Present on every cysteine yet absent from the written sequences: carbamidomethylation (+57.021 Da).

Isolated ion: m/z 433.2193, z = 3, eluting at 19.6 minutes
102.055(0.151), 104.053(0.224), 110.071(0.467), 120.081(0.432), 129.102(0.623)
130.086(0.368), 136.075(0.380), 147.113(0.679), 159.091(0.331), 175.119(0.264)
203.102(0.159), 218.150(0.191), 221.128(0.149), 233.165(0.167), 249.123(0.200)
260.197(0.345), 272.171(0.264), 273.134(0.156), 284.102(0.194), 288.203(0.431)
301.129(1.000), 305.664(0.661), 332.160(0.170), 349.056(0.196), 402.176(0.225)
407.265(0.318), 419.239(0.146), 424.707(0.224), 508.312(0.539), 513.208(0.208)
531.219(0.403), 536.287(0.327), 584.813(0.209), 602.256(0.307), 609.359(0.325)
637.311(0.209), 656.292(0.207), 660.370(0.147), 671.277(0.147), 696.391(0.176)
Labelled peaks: {"102.055": "E immonium", "110.071": "H immonium", "120.081": "F immonium", "129.102": "y1-H2O", "130.086": "y1-NH3", "136.075": "Y immonium", "147.113": "y1", "203.102": "TT internal", "221.128": "TF-CO internal", "249.123": "TF internal", "260.197": "y2", "273.134": "a2", "301.129": "b2", "402.176": "b3", "407.265": "y3", "508.312": "y4", "513.208": "b4-H2O", "531.219": "b4", "602.256": "b5", "609.359": "y5", "671.277": "b6-H2O", "696.391": "y6"}
Leading candidate: YHTEASTTFIK
Confidence: 99%
Formula: C59H88N14O19
Calculated monoisotopic mass: 1296.6350 Da
Error: +0.8 ppm
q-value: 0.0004
Protein: Cadherin-19 (CDH19, Q9H159)
Location: 348-358
Observed mass: 1296.636 Da

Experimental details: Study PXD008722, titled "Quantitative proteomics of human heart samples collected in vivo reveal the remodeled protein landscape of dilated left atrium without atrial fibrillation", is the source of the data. The material is from Homo sapiens. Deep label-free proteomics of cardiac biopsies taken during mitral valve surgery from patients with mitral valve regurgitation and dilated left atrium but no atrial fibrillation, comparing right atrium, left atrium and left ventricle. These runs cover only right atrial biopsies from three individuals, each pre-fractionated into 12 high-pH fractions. Sample details: material: right atrium biopsy; clinical group: mitral valve regurgitation; fraction: 8. Digestion of the proteins employed trypsin. Fragment spectra were generated by HCD and measured on Q Exactive.